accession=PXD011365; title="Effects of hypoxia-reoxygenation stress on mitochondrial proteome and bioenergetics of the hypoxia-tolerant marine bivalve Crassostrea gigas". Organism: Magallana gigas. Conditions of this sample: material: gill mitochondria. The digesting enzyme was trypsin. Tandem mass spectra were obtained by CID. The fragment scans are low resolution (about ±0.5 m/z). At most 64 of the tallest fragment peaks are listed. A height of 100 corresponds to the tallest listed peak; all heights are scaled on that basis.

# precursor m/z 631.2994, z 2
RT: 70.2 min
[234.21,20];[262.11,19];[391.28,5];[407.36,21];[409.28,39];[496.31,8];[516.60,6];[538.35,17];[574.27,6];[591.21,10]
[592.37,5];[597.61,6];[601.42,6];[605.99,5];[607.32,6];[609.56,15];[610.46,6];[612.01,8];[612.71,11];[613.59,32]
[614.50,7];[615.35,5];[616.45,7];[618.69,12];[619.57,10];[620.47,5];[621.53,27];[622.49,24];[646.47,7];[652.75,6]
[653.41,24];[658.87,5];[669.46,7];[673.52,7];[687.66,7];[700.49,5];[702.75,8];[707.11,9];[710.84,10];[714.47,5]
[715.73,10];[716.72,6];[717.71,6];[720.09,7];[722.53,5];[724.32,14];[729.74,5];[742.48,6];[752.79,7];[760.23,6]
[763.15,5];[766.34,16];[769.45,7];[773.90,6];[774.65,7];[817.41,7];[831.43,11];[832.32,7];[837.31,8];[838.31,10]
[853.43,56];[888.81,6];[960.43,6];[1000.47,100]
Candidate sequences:
#1 NFFSIDMPYK | 0.99
Elemental formula: C60H84N12O16S | Calculated monoisotopic mass: 1260.5849 Da | Intensity explained: 50% | Cleavages seen: 6 of 9 | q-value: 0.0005 | Neutral mass: 1260.584 Da | Order not shown by the fragments: N1-F2, P8-K10
Peak annotations: {"y3": 407.36, "y4": 538.35, "y5": 653.41, "y6": 766.34, "y7": 853.43, "y8": 1000.47, "b2": 262.11, "b3": 409.28, "b4": 496.31, "b5": 609.56, "b6": 724.32, "b3-H2O": 391.28, "b5-H2O": 591.21, "b7-H2O": 837.31, "b7-NH3": 838.31, "a2": 234.21, "b5 iso1": 610.46}